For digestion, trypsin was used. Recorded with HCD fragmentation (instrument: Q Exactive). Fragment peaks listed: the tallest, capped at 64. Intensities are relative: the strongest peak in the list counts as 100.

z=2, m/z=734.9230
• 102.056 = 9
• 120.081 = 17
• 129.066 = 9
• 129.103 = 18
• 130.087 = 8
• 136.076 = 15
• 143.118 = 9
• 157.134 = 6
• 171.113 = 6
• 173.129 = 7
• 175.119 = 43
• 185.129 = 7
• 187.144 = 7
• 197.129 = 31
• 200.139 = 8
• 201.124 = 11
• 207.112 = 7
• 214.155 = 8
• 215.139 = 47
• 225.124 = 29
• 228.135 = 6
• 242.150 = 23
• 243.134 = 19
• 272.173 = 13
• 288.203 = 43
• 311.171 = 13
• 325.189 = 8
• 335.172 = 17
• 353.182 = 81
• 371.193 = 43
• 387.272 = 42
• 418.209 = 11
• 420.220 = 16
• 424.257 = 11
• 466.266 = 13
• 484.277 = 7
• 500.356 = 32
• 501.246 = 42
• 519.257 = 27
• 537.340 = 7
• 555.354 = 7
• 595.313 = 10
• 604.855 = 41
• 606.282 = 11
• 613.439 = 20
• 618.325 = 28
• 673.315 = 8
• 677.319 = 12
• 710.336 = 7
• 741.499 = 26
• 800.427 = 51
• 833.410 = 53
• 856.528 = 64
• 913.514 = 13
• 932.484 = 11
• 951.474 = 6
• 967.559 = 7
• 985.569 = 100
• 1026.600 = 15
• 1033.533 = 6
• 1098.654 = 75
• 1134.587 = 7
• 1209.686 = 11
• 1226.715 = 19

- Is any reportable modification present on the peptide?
  No, none.

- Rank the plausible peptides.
  ELQLEDQLLVLR
Match probability: 0.99
Lower-ranked matches: n/a

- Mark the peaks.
  102.056 [a1], 175.119 [y1], 214.155 [int. LQ-CO], 215.139 [a2], 225.124 [b2-H2O], 242.150 [int. LQ], 243.134 [b2], 288.203 [y2], 353.182 [b3-H2O], 371.193 [b3], 387.272 [y3], 466.266 [b4-H2O], 484.277 [b4], 500.356 [y4], 595.313 [b5-H2O], 604.855 [y10-H2O 2+], 613.439 [y5], 710.336 [b6-H2O], 741.499 [y6], 856.528 [y7], 951.474 [b8-H2O], 967.559 [y8-H2O], 985.569 [y8], 1098.654 [y9], 1209.686 [y10-NH3], 1226.715 [y10]

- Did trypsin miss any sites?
  No missed cleavages.

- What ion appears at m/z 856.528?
  m/z 856.528 is y7: the last 7 residues (DQLLVLR), charge 1+.

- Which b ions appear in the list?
  b2, b3 and b4.